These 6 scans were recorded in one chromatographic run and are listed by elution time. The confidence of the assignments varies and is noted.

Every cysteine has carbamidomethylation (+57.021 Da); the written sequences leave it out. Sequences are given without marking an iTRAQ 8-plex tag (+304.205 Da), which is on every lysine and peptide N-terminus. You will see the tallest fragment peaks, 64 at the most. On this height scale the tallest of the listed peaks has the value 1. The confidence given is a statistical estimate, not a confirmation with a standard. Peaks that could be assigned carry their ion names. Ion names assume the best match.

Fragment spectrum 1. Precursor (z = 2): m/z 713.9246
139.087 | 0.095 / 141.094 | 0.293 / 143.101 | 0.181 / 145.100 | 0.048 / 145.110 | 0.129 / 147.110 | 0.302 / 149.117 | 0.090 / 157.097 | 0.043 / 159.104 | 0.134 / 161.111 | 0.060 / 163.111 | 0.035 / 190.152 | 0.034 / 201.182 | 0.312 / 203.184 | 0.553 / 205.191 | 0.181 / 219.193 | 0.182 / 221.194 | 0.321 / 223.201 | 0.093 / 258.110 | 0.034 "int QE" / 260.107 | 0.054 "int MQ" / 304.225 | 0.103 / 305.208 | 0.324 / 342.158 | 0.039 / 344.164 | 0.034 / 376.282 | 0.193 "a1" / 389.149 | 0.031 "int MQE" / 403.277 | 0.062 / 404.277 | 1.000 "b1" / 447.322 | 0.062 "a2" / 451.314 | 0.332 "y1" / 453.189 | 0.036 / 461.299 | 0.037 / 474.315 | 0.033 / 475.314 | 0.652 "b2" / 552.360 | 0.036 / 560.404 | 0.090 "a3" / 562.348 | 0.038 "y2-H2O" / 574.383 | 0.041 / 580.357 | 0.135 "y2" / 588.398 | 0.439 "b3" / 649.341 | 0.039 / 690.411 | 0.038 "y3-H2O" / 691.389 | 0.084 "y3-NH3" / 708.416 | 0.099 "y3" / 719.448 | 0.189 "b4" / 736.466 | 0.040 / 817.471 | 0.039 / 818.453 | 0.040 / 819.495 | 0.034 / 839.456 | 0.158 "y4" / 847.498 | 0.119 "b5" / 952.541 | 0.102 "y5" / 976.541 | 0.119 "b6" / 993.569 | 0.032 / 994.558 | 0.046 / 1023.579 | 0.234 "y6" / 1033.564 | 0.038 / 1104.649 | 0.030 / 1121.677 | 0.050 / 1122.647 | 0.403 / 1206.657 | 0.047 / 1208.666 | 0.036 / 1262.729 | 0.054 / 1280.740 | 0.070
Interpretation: VALMQEK [confident]

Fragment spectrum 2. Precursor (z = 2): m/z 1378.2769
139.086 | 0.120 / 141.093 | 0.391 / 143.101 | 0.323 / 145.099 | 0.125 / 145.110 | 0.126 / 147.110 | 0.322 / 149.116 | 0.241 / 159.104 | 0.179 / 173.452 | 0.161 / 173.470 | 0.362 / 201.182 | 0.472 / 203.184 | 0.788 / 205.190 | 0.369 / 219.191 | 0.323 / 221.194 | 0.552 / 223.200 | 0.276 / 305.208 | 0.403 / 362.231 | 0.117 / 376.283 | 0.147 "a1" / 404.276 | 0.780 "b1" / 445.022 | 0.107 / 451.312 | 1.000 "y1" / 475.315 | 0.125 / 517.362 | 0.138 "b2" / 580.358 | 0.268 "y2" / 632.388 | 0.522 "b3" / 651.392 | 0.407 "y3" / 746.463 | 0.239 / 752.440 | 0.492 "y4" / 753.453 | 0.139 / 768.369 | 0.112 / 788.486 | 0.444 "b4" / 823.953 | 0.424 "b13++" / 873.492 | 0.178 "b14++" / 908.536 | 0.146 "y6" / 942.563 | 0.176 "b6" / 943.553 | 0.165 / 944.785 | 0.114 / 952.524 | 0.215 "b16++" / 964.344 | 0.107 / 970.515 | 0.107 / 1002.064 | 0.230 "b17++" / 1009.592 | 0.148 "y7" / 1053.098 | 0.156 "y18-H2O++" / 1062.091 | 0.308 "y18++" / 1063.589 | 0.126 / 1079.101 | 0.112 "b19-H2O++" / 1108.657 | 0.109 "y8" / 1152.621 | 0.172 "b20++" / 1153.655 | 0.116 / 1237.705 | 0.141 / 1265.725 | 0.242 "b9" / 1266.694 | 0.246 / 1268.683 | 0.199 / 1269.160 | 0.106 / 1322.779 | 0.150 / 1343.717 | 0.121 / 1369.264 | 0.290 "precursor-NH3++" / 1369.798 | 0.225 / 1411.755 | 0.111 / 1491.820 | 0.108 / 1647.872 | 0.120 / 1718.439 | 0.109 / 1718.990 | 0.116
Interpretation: VLDRPGPPEGPVQVTGVTAEK as its M+1 isotope [fairly confident]

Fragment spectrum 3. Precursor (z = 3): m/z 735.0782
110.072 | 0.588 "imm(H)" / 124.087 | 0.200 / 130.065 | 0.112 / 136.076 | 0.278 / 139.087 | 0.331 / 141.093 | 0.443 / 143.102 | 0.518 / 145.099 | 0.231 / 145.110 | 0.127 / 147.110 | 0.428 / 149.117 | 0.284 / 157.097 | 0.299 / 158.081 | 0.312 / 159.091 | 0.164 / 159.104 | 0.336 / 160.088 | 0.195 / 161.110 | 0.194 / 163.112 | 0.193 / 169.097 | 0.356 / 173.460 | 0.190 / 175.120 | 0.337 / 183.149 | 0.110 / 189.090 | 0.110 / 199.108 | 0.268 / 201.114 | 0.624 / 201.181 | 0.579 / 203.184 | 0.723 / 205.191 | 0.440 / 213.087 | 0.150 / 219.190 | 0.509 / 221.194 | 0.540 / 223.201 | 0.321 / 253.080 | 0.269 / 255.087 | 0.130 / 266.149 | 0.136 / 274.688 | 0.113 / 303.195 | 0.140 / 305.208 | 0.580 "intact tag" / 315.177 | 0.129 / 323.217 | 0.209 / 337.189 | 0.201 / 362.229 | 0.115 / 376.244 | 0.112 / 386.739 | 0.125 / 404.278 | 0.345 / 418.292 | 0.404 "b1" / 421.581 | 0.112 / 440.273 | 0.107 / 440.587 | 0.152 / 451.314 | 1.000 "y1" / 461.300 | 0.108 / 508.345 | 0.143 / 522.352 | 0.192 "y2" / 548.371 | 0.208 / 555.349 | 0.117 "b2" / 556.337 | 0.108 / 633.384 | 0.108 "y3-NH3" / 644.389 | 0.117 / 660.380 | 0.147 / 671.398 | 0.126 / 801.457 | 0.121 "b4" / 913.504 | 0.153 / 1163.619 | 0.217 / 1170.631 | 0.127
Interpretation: IHVM[Oxidation]PDTPDILQAK as its M+1 isotope [doubtful]; or IHVM[Oxidation]PDTPDILQ[Deamidated]AK [doubtful]
A deamidated peptide is hard to tell from a heavier isotope of the unmodified one.

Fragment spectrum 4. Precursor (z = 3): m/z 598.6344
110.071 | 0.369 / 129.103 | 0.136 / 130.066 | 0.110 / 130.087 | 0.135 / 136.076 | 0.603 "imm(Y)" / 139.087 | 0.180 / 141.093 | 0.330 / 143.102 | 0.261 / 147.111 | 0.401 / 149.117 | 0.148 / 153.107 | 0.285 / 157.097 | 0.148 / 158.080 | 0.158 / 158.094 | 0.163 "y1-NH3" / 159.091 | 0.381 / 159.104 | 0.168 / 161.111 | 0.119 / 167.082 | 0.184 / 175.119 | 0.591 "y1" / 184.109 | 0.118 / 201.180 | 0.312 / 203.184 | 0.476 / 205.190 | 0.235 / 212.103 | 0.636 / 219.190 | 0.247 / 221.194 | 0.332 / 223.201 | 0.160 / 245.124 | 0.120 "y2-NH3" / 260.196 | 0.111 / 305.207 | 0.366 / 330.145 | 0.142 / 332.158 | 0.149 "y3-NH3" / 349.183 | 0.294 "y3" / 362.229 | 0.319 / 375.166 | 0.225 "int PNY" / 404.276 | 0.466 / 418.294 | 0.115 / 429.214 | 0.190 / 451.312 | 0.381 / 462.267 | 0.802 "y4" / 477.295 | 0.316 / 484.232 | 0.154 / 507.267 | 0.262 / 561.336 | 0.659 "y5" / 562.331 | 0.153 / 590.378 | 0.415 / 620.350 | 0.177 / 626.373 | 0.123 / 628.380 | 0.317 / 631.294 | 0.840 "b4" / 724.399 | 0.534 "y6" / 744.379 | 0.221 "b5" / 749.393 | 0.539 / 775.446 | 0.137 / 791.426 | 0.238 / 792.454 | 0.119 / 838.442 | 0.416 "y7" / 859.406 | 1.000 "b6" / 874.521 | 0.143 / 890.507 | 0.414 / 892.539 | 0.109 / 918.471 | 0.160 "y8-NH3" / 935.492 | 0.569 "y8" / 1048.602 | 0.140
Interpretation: GGDD[Dehydrated]LDPNYVLSSR [tentative]; or GGD[Dehydrated]DLDPNYVLSSR [tentative]
The fragments leave the site open.

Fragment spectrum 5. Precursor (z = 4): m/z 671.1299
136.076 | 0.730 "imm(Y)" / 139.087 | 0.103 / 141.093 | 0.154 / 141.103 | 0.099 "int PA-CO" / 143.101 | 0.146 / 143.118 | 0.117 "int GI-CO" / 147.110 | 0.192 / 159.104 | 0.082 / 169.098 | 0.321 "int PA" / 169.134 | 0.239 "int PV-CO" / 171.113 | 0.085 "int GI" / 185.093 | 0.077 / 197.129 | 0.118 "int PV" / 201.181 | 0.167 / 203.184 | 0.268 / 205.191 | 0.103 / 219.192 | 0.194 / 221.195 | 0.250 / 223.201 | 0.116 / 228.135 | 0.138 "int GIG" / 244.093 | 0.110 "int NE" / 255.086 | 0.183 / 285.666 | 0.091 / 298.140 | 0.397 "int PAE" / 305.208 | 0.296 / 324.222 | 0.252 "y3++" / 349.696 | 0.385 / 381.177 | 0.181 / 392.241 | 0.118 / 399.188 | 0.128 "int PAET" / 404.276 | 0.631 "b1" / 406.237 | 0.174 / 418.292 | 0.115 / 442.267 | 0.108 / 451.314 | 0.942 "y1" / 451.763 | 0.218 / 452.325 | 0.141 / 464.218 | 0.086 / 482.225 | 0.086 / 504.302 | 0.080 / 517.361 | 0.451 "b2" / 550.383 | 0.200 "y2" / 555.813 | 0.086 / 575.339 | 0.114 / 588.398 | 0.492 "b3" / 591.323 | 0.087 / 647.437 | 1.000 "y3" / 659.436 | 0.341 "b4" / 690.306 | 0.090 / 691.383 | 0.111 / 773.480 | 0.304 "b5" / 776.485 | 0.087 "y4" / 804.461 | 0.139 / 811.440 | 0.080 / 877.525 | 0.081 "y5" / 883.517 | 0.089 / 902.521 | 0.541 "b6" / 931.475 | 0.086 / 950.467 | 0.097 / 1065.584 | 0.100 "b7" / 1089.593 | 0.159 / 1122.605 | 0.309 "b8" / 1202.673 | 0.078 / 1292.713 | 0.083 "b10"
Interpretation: VLAANEYGIGLPAETTEPVK as its M+1 isotope [confident]

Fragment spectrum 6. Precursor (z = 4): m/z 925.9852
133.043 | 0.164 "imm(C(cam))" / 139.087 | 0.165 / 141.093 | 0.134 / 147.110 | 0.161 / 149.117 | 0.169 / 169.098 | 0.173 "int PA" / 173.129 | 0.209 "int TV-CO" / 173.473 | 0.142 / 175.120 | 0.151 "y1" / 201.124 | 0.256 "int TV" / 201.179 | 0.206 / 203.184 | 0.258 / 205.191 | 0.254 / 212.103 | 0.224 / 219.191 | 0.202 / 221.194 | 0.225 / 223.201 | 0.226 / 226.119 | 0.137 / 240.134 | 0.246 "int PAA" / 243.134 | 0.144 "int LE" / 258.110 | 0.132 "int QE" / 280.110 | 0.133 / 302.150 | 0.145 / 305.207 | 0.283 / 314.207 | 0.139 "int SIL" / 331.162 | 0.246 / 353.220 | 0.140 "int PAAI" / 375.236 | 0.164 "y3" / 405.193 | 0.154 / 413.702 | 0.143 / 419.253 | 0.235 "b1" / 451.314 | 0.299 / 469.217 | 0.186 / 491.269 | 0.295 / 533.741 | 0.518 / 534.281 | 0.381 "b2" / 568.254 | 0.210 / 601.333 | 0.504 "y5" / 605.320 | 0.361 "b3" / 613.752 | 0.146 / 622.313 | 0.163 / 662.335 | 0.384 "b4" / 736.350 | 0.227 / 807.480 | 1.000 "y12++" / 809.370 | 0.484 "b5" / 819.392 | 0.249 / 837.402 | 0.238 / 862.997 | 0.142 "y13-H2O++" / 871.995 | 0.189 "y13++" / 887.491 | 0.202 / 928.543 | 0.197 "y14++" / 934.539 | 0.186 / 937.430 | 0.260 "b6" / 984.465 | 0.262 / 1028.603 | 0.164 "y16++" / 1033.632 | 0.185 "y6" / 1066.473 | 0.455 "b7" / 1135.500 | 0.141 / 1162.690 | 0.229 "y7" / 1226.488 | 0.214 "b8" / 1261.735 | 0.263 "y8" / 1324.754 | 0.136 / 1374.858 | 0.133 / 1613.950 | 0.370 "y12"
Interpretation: NDAGM[Oxidation]QECFATVSILEPAAIVEKPESIR as its M+1 isotope [confident]

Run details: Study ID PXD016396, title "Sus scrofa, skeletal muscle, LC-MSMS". The sample material stems from Sus scrofa domesticus. Sample details: run type: fraction series; strain: Duroc x Landrace x Large White crossbred; material: longissimus dorsi skeletal muscle; multiplexed diets: control (1.31% lysine), lysine deficiency (0.83% lysine), lysine rescue, pooled reference; fraction: 14. The proteins underwent trypsin digestion. Fragmentation: HCD; instrument: Orbitrap Fusion.